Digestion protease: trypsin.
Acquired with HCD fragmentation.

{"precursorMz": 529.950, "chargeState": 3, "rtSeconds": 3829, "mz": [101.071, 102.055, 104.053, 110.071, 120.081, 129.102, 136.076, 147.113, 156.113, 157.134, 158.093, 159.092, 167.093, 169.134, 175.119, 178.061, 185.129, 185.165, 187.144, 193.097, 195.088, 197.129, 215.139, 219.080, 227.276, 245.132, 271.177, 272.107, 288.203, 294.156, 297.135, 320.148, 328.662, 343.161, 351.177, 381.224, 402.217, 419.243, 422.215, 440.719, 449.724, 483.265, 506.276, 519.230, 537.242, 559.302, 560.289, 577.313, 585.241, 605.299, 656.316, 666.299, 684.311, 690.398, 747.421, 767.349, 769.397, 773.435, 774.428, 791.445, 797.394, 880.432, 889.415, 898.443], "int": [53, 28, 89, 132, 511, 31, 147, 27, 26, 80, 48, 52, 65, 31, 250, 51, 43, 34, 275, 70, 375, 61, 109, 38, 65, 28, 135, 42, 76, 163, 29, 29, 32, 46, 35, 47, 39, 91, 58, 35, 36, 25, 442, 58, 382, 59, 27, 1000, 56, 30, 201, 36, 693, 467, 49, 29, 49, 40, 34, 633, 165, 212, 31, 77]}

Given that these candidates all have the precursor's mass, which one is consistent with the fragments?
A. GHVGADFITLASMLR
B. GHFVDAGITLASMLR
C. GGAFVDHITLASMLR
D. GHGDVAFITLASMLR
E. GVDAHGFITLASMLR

Select A (GHVGADFITLASMLR). Ion matches (b and y): 16 for A, 12 for B, 11 for C, 13 for D and 13 for E.

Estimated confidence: high, 99%
Annotation: {"y5+": 577.313, "b7+": 684.311, "y7+": 791.445, "imm. F": 120.081, "y6+": 690.398, "y4+": 506.276, "b6+": 537.242, "b2+": 195.088, "internal-IT-CO": 187.144, "y1+": 175.119, "b9-H2O+": 880.432, "a7+": 656.316, "b8+": 797.394, "b3+": 294.156, "y2-NH3+": 271.177, "imm. H": 110.071, "internal-IT": 215.139, "y3+": 419.243, "imm. M": 104.053, "internal-LA-CO": 157.134, "b9+": 898.443, "y2+": 288.203, "a2+": 167.093, "internal-IT-H2O": 197.129, "y5-H2O+": 559.302, "b6-H2O+": 519.230, "b5+": 422.215, "a8+": 769.397, "y1-NH3+": 158.093, "internal-VGAD": 343.161, "internal-LA": 185.129, "y7-H2O+": 773.435, "y3-NH3+": 402.217, "internal-SM": 219.080, "b9++": 449.724, "b7-H2O+": 666.299, "b9-H2O++": 440.719, "b4+": 351.177, "y4-NH3++": 245.132, "y5-NH3+": 560.289}